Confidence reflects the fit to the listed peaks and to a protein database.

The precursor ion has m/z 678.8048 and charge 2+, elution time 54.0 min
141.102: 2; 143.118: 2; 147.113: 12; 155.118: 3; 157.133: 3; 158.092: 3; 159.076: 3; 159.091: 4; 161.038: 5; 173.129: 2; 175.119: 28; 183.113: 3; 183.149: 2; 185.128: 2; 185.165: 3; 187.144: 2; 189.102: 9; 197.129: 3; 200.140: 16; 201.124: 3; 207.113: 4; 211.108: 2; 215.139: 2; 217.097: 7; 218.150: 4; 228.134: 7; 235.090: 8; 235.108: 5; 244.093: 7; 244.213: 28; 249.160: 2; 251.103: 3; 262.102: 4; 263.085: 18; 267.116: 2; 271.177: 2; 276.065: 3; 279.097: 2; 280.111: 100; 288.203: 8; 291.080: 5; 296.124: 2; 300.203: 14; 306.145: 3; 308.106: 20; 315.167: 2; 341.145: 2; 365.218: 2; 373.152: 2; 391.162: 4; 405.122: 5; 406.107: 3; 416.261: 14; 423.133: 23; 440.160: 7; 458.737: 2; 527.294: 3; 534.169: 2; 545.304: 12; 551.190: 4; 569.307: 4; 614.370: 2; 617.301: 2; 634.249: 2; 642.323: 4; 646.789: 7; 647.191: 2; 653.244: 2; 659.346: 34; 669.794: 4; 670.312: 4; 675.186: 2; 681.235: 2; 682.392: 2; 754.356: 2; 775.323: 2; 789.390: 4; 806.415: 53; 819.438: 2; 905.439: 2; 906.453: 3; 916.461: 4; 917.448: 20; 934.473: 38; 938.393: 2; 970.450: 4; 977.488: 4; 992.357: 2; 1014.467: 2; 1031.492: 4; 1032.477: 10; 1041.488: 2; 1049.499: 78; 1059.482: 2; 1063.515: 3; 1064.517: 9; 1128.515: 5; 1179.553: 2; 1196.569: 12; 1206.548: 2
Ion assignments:
y1 175.119
y2 288.203
y3 416.261
y4 545.304
y5 659.346
y6 806.415
y7 934.473
y8 1049.499
y9 1196.569
b2 308.106
b3 423.133
b4 551.190
y1-NH3 158.092
y2-NH3 271.177
y4-H2O 527.294
y5-NH3 642.323
y6-NH3 789.390
y7-H2O 916.461
y7-NH3 917.448
y7-H2O^2 458.737
y8-H2O 1031.492
y8-NH3 1032.477
b3-H2O 405.122
b4-NH3 534.169
b5-NH3 681.235
a2 280.111
precursor-H2O^2 669.794
int. DQ 244.093
int. FDQ 391.162
Plausible peptides:
* C[+57.0215]FDQFNEQIR (firm)
PTMs: carbamidomethylation on C1
Molecular formula: C58H85N17O19S
Precursor mass error: +1.6 ppm
Explained intensity: 62%
Protein: RhoGAP domain containing protein (EHI_182930, C4LV70)
Location: 158-167

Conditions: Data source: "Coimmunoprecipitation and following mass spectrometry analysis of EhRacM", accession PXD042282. organism=Entamoeba histolytica HM-1:IMSS. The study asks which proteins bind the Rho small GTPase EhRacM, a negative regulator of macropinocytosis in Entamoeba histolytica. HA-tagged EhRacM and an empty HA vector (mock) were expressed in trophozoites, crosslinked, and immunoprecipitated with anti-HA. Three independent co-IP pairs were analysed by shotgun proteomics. Experimental condition: strain: HM-1:IMSS; material: trophozoites; genotype: empty vector (pEhEx-HA mock); treatment: DSP crosslinking; medium: BIS medium; extract: anti-HA co-immunoprecipitation eluate. Cleaved with trypsin. Run on Orbitrap Fusion Lumos.